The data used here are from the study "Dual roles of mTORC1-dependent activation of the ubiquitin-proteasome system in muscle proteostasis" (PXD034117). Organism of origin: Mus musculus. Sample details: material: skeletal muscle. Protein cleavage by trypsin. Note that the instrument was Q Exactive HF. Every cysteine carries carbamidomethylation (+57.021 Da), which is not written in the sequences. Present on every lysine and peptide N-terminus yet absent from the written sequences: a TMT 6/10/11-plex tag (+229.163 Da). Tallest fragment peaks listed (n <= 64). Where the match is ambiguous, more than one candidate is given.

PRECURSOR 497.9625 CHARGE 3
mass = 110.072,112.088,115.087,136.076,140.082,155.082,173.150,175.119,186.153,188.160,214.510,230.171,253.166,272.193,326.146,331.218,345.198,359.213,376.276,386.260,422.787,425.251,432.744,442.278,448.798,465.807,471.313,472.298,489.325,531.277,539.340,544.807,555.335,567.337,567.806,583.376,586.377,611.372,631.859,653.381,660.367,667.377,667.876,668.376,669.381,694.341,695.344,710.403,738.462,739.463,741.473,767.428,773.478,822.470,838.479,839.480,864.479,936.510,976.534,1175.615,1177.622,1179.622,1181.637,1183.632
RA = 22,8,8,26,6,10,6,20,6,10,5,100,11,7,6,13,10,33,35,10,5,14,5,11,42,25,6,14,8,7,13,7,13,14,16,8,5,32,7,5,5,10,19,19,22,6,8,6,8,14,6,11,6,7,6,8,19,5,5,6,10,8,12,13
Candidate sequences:
- EIRPGGNYK, 99%
Calculated mass: 1490.8611 Da; Explained intensity: 42%; Protein: Titin (Ttn, A2ASS6); Protein positions: 8139-8147; Organism: Mus musculus; Neutral mass: 1490.866 Da; Order not fixed by the main ion series: none
Explained peaks:
112.088  imm R-NH3
136.076  imm Y
230.171  intact tag
326.146  int PGGN
331.218  a1
359.213  b1
376.276  y1
432.744  y6++
472.298  b2
539.340  y2
567.337  y8++
611.372  b3-NH3
653.381  y3
710.403  y4
767.428  y5
822.470  b6-NH3
864.479  y6
936.510  b7-NH3